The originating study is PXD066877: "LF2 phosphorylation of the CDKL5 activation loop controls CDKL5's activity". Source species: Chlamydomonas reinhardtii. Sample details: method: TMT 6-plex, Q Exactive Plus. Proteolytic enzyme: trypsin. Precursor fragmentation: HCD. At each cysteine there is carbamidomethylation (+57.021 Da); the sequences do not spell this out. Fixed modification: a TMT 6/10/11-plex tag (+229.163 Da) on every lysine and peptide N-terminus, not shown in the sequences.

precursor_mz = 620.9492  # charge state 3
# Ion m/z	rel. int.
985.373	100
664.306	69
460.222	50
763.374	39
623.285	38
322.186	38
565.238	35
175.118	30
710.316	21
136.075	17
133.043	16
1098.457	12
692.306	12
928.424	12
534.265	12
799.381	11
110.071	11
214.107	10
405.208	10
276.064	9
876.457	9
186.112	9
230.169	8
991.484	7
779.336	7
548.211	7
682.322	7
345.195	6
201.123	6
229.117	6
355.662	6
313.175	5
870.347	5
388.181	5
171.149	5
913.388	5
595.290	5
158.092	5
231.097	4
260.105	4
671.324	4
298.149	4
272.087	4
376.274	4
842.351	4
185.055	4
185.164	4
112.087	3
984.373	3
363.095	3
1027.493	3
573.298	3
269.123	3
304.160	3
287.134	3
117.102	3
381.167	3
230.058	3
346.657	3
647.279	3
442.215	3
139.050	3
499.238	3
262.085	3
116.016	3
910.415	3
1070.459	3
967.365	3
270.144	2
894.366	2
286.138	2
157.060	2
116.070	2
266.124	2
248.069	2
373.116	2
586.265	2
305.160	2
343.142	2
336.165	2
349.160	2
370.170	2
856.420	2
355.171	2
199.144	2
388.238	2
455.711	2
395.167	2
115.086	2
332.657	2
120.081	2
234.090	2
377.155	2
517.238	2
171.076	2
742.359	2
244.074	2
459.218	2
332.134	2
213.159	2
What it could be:
#1 DDYSCDLVVCTER (firm)
Modified residues: only the fixed ones
Elemental formula: C73[13C]4H122N19[15N]O29S2
Intensity explained: 72%
Bond coverage: 12 of 12
Organism: Chlamydomonas reinhardtii
Residues whose order the peaks leave open: none
Fragment assignments: 112.087 is Imm-R-NH3, 133.043 is Imm-C(cam), 136.075 is Imm-Y, 158.092 is y1-NH3, 171.149 is internal VV-CO, 175.118 is y1, 185.164 is internal LV-CO, 199.144 is internal VV, 201.123 is internal DL-CO, 213.159 is internal LV, 229.117 is internal DL, 230.058 is internal SC-H2O, 230.169 is whole tag, 231.097 is internal TE, 234.090 is internal CT-CO, 244.074 is internal CT-H2O, 248.069 is internal SC, 260.105 is internal VC, 262.085 is internal CT, 276.064 is internal CD, 287.134 is y2-NH3, 304.160 is y2, 332.657 is y5^2+, 345.195 is b1, 363.095 is internal SCD, 388.181 is y3-NH3, 405.208 is y3, 442.215 is b2-H2O, 460.222 is b2, 548.211 is y4-NH3, 565.238 is y4, 595.290 is a3, 623.285 is b3, 647.279 is y5-NH3, 664.306 is y5, 682.322 is a4, 692.306 is b4-H2O, 710.316 is b4, 763.374 is y6, 842.351 is a5, 870.347 is b5, 876.457 is y7, 967.365 is b6-H2O, 985.373 is b6, 991.484 is y8, 1070.459 is a7, 1098.457 is b7